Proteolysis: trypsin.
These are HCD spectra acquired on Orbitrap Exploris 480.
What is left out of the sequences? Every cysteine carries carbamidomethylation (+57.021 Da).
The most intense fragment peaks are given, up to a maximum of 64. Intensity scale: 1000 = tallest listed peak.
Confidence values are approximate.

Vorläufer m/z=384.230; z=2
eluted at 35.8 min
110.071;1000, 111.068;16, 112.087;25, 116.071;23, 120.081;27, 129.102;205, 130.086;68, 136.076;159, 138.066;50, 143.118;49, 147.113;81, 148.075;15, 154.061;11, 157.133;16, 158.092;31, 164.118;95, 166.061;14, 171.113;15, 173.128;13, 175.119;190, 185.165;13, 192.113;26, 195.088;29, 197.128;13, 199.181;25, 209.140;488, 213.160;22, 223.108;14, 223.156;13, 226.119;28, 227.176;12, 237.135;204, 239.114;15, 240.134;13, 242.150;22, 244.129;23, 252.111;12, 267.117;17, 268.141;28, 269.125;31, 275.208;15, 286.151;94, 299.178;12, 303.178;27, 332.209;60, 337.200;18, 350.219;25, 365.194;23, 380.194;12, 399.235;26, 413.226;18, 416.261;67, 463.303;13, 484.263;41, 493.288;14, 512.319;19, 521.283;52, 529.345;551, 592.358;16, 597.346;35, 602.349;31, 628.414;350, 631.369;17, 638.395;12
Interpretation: unknown